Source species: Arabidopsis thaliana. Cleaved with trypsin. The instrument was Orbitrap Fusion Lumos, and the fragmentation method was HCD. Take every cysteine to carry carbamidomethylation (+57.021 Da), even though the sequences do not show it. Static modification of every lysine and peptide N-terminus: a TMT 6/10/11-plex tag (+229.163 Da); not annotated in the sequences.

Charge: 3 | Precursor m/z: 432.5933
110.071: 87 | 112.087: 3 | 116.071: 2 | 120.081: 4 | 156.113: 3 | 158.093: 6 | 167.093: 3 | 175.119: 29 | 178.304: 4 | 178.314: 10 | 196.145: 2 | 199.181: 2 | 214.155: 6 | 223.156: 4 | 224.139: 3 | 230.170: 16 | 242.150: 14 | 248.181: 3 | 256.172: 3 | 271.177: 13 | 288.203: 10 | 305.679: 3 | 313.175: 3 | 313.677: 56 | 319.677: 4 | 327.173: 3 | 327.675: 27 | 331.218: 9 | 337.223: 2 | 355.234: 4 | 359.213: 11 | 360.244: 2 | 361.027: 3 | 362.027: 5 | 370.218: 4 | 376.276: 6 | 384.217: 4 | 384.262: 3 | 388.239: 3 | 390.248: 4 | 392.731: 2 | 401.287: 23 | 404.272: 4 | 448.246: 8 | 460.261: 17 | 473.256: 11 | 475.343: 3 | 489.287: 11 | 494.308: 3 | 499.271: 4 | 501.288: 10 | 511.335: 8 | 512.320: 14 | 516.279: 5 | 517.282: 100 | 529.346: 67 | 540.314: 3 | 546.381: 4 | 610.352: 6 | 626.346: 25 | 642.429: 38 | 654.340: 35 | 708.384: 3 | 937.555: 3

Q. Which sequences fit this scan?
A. ETGHIQILR (high)

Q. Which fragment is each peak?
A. {"110.071": "immonium H", "112.087": "immonium R-NH3", "158.093": "y1-NH3", "175.119": "y1", "214.155": "int IQ-CO", "230.170": "whole tag", "242.150": "int IQ", "271.177": "y2-NH3", "288.203": "y2", "327.675": "b4++", "331.218": "a1", "355.234": "int IQI", "359.213": "b1", "384.217": "b5++", "384.262": "y3-NH3", "390.248": "y6++", "401.287": "y3", "448.246": "b6++", "460.261": "b2", "489.287": "a3", "499.271": "b3-H2O", "511.335": "y4-H2O", "512.320": "y4-NH3", "517.282": "b3", "529.346": "y4", "626.346": "a4", "642.429": "y5", "654.340": "b4", "937.555": "y8"}